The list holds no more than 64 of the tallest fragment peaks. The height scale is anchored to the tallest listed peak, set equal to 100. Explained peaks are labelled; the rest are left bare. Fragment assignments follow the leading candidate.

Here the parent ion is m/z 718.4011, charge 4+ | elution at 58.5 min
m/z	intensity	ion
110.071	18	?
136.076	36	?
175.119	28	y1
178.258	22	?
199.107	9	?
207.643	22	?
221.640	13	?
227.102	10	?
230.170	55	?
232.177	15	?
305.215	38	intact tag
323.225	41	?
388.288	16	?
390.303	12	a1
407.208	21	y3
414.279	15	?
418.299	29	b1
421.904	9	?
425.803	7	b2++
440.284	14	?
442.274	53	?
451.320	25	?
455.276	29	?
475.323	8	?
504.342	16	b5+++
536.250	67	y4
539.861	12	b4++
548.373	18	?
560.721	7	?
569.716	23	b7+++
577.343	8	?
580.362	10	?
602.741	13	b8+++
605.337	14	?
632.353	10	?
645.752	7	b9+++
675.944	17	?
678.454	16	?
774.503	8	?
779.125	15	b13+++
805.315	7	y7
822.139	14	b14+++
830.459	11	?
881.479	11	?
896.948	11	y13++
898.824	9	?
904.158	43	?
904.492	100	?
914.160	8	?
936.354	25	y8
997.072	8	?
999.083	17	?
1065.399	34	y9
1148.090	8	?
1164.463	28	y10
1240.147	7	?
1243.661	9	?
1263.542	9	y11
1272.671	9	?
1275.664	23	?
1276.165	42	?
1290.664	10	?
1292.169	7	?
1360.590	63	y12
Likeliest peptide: (tmtpro)-IK(tmtpro)VEK(tmtpro)PVVEMD(-h2o)GDEMTR (45%) or (tmtpro)-IK(tmtpro)VEK(tmtpro)PVVEMDGD(-h2o)EMTR (45%)
The fragments leave the site open.
Protein's organism: Mus musculus
Measured neutral mass: 2869.575 Da

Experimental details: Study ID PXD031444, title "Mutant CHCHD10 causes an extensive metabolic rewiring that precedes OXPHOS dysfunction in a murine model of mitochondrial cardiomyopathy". Biological source: Mus musculus. Sample conditions: material: heart. The sample was digested using trypsin. Instrument: Orbitrap Fusion Lumos; fragmentation: HCD.